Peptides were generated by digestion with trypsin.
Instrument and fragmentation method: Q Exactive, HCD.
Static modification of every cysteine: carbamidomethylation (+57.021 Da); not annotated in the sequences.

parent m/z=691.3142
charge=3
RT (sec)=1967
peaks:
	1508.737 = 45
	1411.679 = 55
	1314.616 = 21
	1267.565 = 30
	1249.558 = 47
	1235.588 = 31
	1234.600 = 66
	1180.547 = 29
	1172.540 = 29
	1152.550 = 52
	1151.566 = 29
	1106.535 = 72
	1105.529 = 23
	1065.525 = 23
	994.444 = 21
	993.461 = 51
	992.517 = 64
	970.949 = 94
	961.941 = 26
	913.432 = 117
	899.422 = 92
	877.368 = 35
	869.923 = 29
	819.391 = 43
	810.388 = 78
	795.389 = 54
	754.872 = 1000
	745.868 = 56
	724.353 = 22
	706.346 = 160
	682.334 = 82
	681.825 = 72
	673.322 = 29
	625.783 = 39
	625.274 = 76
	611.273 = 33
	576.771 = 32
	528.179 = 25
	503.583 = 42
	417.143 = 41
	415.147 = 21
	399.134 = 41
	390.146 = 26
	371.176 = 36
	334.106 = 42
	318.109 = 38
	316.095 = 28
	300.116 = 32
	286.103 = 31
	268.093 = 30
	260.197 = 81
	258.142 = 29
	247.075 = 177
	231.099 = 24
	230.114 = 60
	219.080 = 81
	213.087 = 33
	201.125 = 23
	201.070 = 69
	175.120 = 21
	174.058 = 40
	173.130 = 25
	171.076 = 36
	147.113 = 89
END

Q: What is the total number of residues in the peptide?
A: It contains 17 residues.

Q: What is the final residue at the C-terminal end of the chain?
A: Lysine (K).

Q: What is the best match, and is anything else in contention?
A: MDSTEPPYSENRFEEIK [0.99]

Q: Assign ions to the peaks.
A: 147.11 is y1, 213.09 is int(TE-H2O), 219.08 is a2, 231.10 is int(TE), 247.08 is b2, 260.20 is y2, 316.10 is b3-H2O, 334.11 is b3, 417.14 is b4-H2O, 706.35 is y11 2+, 745.87 is y12-H2O 2+, 754.87 is y12 2+, 810.39 is y13-H2O 2+, 819.39 is y13 2+, 869.92 is y14 2+, 913.43 is y15 2+, 961.94 is y16-H2O 2+, 970.95 is y16 2+, 1151.57 is y9, 1411.68 is y11, 1508.74 is y12

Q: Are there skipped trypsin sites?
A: Total missed: 1 (after R12).

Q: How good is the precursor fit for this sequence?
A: From the calculated m/z, 691.3141, an error of +0.2 ppm follows.

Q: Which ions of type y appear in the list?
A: y1, y2, y9, y11, y12, y13, y14, y15 and y16.